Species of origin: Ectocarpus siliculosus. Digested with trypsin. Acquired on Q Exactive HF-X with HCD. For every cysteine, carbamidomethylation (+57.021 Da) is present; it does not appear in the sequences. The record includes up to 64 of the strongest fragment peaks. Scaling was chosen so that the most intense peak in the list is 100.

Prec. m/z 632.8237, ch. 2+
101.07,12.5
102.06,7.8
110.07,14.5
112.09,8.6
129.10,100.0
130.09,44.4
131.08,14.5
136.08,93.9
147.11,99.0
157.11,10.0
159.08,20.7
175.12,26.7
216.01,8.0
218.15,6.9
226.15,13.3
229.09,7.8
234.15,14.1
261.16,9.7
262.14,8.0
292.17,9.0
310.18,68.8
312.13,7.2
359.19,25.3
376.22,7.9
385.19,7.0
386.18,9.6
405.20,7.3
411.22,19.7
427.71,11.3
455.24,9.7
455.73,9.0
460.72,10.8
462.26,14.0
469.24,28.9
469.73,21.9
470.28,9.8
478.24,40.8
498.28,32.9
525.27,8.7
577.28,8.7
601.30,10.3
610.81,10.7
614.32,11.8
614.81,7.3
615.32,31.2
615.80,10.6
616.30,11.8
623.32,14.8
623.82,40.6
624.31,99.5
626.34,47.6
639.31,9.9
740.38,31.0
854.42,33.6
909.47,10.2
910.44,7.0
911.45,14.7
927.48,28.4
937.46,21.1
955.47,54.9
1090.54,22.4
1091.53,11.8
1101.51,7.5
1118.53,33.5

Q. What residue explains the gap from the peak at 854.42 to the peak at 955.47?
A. They sit 101.05 apart, and that matches threonine (T) (residue mass 101.05).

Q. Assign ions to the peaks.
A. 101.07: Imm-Q; 112.09: Imm-R-NH3; 129.10: y1-H2O; 130.09: y1-NH3; 136.08: Imm-Y; 147.11: y1; 229.09: int NN; 292.17: y2-H2O; 310.18: y2; 385.19: b3; 411.22: y3; 427.71: b7 2+; 469.24: b8-H2O 2+; 470.28: a4; 478.24: b8 2+; 498.28: b4; 525.27: y4; 623.82: parent-H2O 2+; 624.31: parent-NH3 2+; 626.34: b5; 639.31: y5; 740.38: b6; 854.42: b7; 927.48: a8; 937.46: b8-H2O; 955.47: b8; 1090.54: a9; 1101.51: b9-NH3; 1118.53: b9

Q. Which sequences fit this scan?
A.
  RNNIQNNTYK (confidence 99%)